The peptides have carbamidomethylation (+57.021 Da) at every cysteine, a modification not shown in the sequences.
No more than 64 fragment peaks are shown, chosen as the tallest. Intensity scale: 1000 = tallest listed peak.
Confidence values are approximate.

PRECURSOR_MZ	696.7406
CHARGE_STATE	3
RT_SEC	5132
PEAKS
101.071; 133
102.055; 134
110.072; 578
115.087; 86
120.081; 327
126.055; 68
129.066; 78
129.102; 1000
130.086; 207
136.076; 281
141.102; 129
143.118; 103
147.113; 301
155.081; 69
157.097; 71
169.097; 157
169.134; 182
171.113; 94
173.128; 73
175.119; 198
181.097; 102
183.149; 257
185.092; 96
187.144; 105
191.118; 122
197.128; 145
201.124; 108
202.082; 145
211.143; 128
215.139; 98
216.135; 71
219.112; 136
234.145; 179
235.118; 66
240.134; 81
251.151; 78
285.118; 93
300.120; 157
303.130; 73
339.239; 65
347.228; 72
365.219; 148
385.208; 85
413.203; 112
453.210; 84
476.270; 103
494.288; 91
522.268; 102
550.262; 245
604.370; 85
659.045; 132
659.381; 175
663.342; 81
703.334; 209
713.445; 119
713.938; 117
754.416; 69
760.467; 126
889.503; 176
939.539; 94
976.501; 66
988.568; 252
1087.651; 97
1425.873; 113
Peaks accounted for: 147.11 y1 +K, 234.15 y2 +S, 347.23 y3 +L, 476.27 y4 +E, 604.37 y5 +K, 760.47 y7 +GV, 889.50 y8 +E, 988.57 y9 +V, 1087.65 y10 +V, 1425.87 y13 +PIK, 713.45 y13++, 939.54 y17++, 659.05 y18+++ +P, 211.14 b2 +LP, 413.20 b4 +SD, 663.34 b6 +LH, 129.10 y1-H2O, 130.09 y1-NH3, 216.14 y2-H2O, 183.15 a2, 385.21 a4, 300.12 int PSD, 339.24 int PIK, 453.21 int SDLH, 550.26 int PSDLH, 102.06 immonium E, 110.07 immonium H, 659.38 y18+++ 13C
Suggested sequence: LPSDLHPIKVVEGVKELSK
P(correct): 99%
Explained intensity: 55% | Bond coverage: 13 of 18 | Protein: DNA-directed RNA polymerase II subunit RPB1 (POLR2A, P24928) | Location: 1000-1018 | Stretches of unproven order: S3-D4, L5-H6, P7-K9, G13-V14

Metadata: Organism: Homo sapiens. Recorded for this sample: material: peripheral blood mononuclear cells; treatment: untreated control; extract: nuclear proteins; method: Q Exactive LC-MS/MS. Protease used: trypsin. MS/MS fragmentation: HCD.